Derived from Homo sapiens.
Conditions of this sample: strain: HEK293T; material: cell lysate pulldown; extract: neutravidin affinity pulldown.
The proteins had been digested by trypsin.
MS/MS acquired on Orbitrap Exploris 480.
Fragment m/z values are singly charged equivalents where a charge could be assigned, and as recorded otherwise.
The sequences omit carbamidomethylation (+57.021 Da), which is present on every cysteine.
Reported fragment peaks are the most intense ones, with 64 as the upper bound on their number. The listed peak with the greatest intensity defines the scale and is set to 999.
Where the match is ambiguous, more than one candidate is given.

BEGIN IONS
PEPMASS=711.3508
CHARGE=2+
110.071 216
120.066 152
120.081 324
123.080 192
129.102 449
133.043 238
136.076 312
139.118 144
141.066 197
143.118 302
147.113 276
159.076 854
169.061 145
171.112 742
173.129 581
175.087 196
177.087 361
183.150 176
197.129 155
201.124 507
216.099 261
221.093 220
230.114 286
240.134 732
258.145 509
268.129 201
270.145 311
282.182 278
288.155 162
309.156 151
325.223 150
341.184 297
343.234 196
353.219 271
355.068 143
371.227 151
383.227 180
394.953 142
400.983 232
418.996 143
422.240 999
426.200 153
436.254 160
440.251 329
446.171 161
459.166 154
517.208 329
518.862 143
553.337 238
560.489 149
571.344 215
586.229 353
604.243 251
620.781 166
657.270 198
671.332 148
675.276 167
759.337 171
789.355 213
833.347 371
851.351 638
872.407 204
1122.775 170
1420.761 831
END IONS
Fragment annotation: 120.066 y1 +T, 177.087 y2 +G, 851.351 y9, 171.112 b2 +VA, 258.145 b3 +S, 371.227 b4 +I, 571.344 b6 +SL, 159.076 y2-H2O, 230.114 y3-H2O, 833.347 y9-H2O, 240.134 b3-H2O, 353.219 b4-H2O, 440.251 b5-H2O, 553.337 b6-H2O, 143.118 a2, 343.234 a4, 216.099 int SAG, 270.145 int SIS-H2O, 288.155 int SIS, 446.171 int PTSC, 517.208 int PTSCA, 604.243 int PTSCAS, 133.043 imm. C(cam)
Rank 1: VASISLPTSCASAGT (fairly high)
Chemical formula: C58H100N16O23S
Theoretical neutral mass: 1420.6868 Da
Intensity explained: 44%
Backbone bonds with an ion: 6 of 14
Protein: Serine protease 1 (PRSS1, P00760)
Species: Bos taurus
Observed mass: 1420.687 Da
Order not shown by the fragments: V1-A2, S5-L6, P7-A13